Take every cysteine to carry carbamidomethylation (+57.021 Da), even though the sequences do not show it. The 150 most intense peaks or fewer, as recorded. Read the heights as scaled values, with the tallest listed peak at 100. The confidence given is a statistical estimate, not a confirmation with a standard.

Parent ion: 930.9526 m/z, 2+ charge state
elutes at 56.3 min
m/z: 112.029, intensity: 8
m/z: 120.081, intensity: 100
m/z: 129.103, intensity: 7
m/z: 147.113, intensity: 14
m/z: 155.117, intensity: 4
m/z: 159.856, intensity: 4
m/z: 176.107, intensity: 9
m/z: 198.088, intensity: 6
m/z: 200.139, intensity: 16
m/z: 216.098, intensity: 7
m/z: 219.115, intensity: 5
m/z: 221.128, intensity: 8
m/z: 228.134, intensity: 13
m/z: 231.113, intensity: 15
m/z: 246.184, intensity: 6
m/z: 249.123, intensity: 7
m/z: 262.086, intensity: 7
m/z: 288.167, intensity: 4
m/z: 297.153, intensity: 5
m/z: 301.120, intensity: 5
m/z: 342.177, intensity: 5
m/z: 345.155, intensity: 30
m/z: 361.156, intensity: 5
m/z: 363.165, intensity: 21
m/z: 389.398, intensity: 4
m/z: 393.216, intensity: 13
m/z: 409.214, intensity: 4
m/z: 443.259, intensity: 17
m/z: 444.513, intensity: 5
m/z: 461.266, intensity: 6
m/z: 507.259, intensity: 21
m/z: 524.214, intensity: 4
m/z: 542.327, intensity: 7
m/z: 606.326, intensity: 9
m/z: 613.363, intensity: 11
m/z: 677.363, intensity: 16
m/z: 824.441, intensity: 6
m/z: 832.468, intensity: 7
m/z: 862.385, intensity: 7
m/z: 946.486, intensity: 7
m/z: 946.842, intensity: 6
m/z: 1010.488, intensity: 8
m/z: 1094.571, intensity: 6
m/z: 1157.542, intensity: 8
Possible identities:
- FTNLNNFDAFAVNM[Oxidation]VK	99%
PTMs: oxidation on M14; Theoretical neutral mass: 1859.8876 Da; Error: +1.6 ppm; Explained intensity: 76%; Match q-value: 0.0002; Measured neutral mass: 1859.891 Da
Peaks accounted for: y1 147.113; y2 246.184; y3 393.216; y4 507.259; y5 606.326; y6 677.363; y9 1010.488; b2 249.123; b3 363.165; y1-H2O 129.103; y4-CH4SO 443.259; y5-CH4SO 542.327; y6-CH4SO 613.363; b2-H2O 231.113; b3-H2O 345.155; a2 221.128; int(TN-H2O) 198.088; int(NL-CO) 200.139; int(TN) 216.098; int(NL) 228.134; int(NM[Oxidation]) 262.086; int(NLN) 342.177; int(VNM[Oxidation]) 361.156; imm. F 120.081

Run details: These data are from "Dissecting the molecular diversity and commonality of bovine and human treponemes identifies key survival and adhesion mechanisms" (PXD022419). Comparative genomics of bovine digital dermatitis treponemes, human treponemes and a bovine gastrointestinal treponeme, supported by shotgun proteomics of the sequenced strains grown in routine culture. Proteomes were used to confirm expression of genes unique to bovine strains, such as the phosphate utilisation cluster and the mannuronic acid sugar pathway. The sample: organism: Treponema pedis; material: cell pellet. Proteins were proteolysed with trypsin. Instrument: Q Exactive.